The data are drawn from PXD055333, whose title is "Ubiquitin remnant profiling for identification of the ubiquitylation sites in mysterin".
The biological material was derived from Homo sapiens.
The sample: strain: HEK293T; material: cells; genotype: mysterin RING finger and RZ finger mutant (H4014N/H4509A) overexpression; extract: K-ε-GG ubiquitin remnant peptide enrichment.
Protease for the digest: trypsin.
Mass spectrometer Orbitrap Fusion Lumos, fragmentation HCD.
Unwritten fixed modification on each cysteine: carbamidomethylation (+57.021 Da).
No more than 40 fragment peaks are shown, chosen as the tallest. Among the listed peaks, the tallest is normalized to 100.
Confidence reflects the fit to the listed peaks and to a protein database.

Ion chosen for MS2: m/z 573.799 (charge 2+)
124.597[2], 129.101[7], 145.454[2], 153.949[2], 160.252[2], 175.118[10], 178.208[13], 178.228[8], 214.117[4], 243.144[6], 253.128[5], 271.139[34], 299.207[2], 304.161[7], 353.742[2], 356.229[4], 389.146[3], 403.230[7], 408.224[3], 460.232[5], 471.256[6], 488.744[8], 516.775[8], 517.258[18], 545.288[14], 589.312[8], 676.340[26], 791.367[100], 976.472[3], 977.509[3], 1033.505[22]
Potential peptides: {"LK[GG]DSWVER": "99%"}
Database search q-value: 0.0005
Source protein: Lanosterol 14-alpha demethylase (CYP51A1, Q16850)
Position in protein: 417-424
Organism: Homo sapiens
Neutral mass: 1145.583 Da
Order taken from the database: none
Fragment ions:
175.118 → y1
304.161 → y2
356.229 → b2
389.146 → DSW internal
403.230 → y3
471.256 → b3
517.258 → y7++
589.312 → y4
676.340 → y5
791.367 → y6
1033.505 → y7